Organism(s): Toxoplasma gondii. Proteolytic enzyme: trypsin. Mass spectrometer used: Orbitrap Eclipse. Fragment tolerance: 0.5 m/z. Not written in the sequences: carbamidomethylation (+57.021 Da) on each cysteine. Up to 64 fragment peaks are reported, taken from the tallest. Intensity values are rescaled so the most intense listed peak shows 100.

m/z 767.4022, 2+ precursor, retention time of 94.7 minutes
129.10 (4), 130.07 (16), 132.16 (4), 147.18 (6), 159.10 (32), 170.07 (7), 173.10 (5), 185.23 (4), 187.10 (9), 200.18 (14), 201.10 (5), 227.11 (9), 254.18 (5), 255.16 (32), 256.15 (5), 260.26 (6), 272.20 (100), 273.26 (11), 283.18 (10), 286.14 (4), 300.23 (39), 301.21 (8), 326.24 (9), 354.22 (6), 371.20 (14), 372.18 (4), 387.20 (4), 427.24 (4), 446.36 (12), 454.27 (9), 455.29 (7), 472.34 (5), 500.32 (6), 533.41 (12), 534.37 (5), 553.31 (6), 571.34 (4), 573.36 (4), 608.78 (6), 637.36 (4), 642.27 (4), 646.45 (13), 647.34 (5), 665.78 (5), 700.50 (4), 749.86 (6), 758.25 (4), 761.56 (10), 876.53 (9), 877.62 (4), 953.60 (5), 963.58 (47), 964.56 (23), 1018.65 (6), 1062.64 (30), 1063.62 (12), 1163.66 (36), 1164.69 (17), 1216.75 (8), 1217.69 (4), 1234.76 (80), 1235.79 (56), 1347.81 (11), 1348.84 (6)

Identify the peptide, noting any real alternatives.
{"WLATVSDDLSWLK": "almost certain"}

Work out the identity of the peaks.
y1-H2O 129.10
y1-NH3 130.07
y1 147.18
y2 260.26
a2 272.20
b2-NH3 283.18
b2 300.23
b3-NH3 354.22
b3 371.20
b3 M+1 372.18
y3 446.36
b4-H2O 454.27
b4 472.34
y4 533.41
y4 M+1 534.37
b5-H2O 553.31
b5 571.34
y10-H2O++ 573.36
y5 646.45
y5 M+1 647.34
y6 761.56
y7 876.53
y7 M+1 877.62
y8 963.58
y8 M+1 964.56
y9 1062.64
y9 M+1 1063.62
y10 1163.66
y10 M+1 1164.69
y11-H2O 1216.75
y11 1234.76
y11 M+1 1235.79
y12 1347.81
y12 M+1 1348.84

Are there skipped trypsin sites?
No, none.

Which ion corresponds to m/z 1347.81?
m/z 1347.81 is y12: the last 12 residues (LATVSDDLSWLK), charge 1+.

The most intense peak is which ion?
Assignment for m/z 272.20: a2, i.e. the first 2 residues (WL), charge 1+, minus CO.